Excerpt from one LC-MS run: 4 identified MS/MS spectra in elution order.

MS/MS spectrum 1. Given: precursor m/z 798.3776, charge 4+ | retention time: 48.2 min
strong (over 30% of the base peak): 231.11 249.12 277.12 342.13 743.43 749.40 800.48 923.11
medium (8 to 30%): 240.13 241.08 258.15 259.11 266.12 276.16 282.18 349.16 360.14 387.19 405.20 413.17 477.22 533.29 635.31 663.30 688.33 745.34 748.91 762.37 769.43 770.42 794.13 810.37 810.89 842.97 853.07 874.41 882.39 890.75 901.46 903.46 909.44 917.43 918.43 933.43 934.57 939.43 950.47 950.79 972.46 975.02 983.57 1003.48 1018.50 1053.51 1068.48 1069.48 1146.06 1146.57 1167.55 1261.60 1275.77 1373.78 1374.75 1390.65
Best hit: EFFPNHQWVKEETQEDKDC[+57.0215]PIKEEK
Confidence: 99%
Molecular formula: C141H208N36O47S
Calculated mass: 3189.4713 Da
Mass error: +3.1 ppm
Protein match: Tyrosine-protein phosphatase non-receptor type 1 (PTPN1, P18031)
Observed mass: 3189.481 Da
Fragment matches: a2 = 249.12, b2 = 277.12, int. EET-H2O = 342.13, y6 = 743.43, y22+++ = 923.11, y2-H2O = 258.15, b23+++ = 972.46, y4 = 533.29, y7 = 903.46, y9 = 1146.57, y3-H2O = 387.19, y8 = 1018.50, y16++ = 1003.48, y2 = 276.16, int. PNHQWV = 762.37, y3 = 405.20, int. PNH = 349.16, b2-H2O = 259.11, int. PNHQ = 477.22, y13++ = 810.37, parent-NH3++++ = 794.13, y18++ = 1146.06, int. PNHQW = 663.30, b9-H2O = 1167.55, y15++ = 939.43, b8-H2O isotope = 1069.48, int. HQ = 266.12, b8-H2O = 1068.48, y21+++ = 890.75, y10 = 1261.60, int. EET = 360.14, b7-H2O = 882.39, y11 = 1390.65

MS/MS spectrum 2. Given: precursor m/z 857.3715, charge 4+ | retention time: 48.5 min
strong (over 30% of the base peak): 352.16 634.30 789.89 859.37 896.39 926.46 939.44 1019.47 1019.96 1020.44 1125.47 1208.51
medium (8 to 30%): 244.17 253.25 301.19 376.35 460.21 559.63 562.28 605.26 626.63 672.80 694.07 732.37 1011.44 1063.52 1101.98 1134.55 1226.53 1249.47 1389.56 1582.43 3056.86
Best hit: TGGRFDFDDGGTYC[+57.0215]GGWEEGKAHGHGIC[+57.0215]TGPK
Confidence: 90%
Molecular formula: C146H208N44O49S2
Calculated mass: 3425.4578 Da
Mass error: -0.3 ppm
Protein match: Junctophilin-1 (JPH1, Q9HDC5)
Observed mass: 3425.457 Da
Fragment matches: y18++ = 939.44, y9 = 926.46, y19++ = 1019.47, b11 = 1125.47, y23++ = 1208.51, b8 = 896.39, b6 = 634.30, b12 = 1226.53, y2 = 244.17, y11 = 1134.55, b13 = 1389.56, y7 = 732.37, y10 = 1063.52, y18+++ = 626.63, y3 = 301.19

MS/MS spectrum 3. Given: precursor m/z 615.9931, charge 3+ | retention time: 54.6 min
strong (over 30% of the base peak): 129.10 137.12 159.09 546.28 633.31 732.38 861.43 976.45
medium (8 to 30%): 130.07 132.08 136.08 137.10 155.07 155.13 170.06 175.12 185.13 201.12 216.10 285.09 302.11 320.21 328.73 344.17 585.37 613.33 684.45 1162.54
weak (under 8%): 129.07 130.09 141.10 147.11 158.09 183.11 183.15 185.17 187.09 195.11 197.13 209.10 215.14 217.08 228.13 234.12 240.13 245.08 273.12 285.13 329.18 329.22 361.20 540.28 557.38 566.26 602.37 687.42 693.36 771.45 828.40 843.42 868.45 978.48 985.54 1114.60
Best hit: KKTNLVWDEVSGQWR
Confidence: 99%
Molecular formula: C83H128N24O24
Calculated mass: 1844.9533 Da
Mass error: +2.2 ppm
Protein match: Ribosome biogenesis regulatory protein homolog (RRS1, Q15050)
Observed mass: 1844.957 Da
Fragment matches: y5 = 633.31, imm(W) = 159.09, y6 = 732.38, y4 = 546.28, b2++ = 129.10, y8 = 976.45, y7 = 861.43, y9 = 1162.54, b6 = 684.45, y1 = 175.12, b5 = 585.37, int. TN = 216.10, int. WD = 302.11, y2-NH3 = 344.17, y7-H2O = 843.42, b8 = 985.54, y2 = 361.20, int. TNL = 329.18, b9 = 1114.60, int. SGQ = 273.12, y1-NH3 = 158.09, int. DE = 245.08, a5 = 557.38, int. DE-CO = 217.08, b4-NH3++ = 228.13

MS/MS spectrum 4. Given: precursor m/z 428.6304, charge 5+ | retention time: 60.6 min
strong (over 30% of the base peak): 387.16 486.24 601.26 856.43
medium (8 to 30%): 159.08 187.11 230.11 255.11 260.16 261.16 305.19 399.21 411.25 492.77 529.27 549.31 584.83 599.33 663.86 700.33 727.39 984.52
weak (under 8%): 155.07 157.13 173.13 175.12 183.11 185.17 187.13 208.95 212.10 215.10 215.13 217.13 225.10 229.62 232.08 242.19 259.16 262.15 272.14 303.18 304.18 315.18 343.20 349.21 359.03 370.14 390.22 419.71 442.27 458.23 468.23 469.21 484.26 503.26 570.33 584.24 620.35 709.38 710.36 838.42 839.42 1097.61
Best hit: DRDVDVLSAALKEQLSHSR
Confidence: 98%
Molecular formula: C89H151N29O32
Calculated mass: 2138.1080 Da
Mass error: +3.6 ppm
Protein match: Mitochondrial potassium channel (CCDC51, Q96ER9)
Observed mass: 2138.116 Da
Fragment matches: b5 = 601.26, y7 = 856.43, b3 = 387.16, b6 = 700.33, y8 = 984.52, y6 = 727.39, y8++ = 492.77, y5 = 599.33, int. SAA = 230.11, b2-NH3 = 255.11, int. SA = 159.08, y12++ = 663.86, y10++ = 584.83, y3 = 399.21, y9++ = 549.31, int. DV-CO = 187.11, y2 = 262.15, b2 = 272.14, b3-NH3 = 370.14, y11++ = 620.35, int. SH = 225.10, y1 = 175.12, y7-H2O = 838.42, y6-NH3 = 710.36, y9 = 1097.61, int. LK = 242.19, y8-NH3++ = 484.26, int. LSAA = 343.20, int. SAA-H2O = 212.10, y7-H2O++ = 419.71, y4-H2O = 468.23, int. DV = 215.10, int. ALKE = 442.27, y6-H2O = 709.38, y10+++ = 390.22

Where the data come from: Sample: Homo sapiens. Conditions of this sample: material: cultured colon cancer cells; method: Q Exactive LC-MS/MS. The digesting enzyme was trypsin. The technique used to fragment the peptides was HCD.